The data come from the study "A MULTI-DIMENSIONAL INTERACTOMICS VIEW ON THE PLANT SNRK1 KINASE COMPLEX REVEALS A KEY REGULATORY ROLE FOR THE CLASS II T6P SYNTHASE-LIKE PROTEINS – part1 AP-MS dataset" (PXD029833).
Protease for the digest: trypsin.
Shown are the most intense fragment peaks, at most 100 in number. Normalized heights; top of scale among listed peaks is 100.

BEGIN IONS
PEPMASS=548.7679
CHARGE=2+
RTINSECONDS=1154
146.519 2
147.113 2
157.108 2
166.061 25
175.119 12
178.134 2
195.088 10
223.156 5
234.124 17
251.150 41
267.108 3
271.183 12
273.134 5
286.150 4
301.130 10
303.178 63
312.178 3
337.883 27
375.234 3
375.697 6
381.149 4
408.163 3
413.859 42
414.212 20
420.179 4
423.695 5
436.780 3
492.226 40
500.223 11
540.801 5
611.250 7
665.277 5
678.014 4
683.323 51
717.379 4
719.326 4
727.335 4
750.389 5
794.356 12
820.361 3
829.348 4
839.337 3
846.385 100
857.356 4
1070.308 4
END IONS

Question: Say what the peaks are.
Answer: 846.385 -> y6, 303.178 -> y2, 683.323 -> y5, 251.150 -> b2, 492.226 -> y7++, 414.212 -> b3, 794.356 -> b6, 175.119 -> y1, 301.130 -> int HY, 223.156 -> a2, 273.134 -> int HY-CO, 423.695 -> y6++, 286.150 -> y2-NH3, 381.149 -> int HQD, 157.108 -> y1-H2O

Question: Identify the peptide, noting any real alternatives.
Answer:
- IHYHQDQR	almost certain

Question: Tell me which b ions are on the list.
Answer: b2, b3 and b6.

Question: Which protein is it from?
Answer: (thale cress) hypothetical protein (At2g22270, A0A178VSH9), residues 130 to 137.

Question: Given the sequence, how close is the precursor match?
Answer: That is an error of +0.2 ppm, since the calculated m/z is 548.7678.